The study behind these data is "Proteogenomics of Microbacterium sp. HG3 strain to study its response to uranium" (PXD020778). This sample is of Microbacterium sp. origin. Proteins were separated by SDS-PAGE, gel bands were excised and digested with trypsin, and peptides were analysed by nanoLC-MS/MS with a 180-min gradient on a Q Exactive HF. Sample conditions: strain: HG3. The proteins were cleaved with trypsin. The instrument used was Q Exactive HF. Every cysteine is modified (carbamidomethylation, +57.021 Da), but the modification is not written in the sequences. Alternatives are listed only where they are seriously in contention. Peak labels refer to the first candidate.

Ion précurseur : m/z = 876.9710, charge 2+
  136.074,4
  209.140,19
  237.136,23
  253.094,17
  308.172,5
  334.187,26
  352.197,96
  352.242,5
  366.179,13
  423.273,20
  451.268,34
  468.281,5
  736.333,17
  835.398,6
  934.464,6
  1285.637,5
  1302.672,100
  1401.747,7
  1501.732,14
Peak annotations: y(12) at 1302.672, b(3) at 352.197, b(4) at 451.268, b(3)-H2O at 334.187, internal HV at 237.136, a(4) at 423.273, internal HV-CO at 209.140, y(6) at 736.333, y(13) at 1401.747, y(8) at 934.464, y(7) at 835.398, y(12)-NH3 at 1285.637, internal PTGIV at 468.281
Suggested sequence: ITHVPTGIVVSMQNEK
Conf.: very likely, 90%
Lower-ranked matches: none found
Mods: none | Molecular formula: C76H129N21O24S | Calculated monoisotopic mass: 1751.9240 Da | Bond coverage: 5 of 15 | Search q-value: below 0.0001 | Measured neutral mass: 1751.927 Da | Order not fixed by the main ion series: I1-H3, P5-I8, S11-K16